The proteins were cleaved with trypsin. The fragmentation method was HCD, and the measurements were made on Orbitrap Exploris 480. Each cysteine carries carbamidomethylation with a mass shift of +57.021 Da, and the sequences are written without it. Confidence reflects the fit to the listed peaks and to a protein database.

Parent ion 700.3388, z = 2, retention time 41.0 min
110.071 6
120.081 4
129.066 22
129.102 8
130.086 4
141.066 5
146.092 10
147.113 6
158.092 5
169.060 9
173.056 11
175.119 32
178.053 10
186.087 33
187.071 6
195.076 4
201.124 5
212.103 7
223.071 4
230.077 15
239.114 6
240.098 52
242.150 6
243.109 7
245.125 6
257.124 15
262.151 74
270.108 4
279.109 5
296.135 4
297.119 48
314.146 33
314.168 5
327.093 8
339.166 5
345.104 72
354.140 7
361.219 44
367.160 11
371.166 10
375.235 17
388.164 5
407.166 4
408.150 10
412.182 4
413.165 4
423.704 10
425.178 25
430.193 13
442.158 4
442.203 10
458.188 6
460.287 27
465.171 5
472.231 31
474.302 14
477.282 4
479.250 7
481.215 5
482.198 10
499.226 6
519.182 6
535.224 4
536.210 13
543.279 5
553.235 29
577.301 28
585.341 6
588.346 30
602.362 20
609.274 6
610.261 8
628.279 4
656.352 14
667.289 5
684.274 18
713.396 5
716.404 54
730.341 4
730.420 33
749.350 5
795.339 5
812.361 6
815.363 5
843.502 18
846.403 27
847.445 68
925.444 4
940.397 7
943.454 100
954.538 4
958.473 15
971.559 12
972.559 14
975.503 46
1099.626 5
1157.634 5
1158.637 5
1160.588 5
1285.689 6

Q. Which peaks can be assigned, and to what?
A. 147.113 y1, 958.473 y9, 186.087 b2, 314.146 b3, 442.203 b4, 499.226 b5, 812.361 b8, 129.102 y1-18, 130.086 y1-17, 169.060 b2-17, 296.135 b3-18, 297.119 b3-17, 425.178 b4-17, 481.215 b5-18, 482.198 b5-17, 609.274 b6-18, 610.261 b6-17, 795.339 b8-17, 158.092 a2

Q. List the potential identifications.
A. QGQQGQQGQQGQK
Reliability: confident, 99%

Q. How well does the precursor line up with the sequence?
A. The error is +2.2 ppm relative to the theoretical m/z of 700.3373.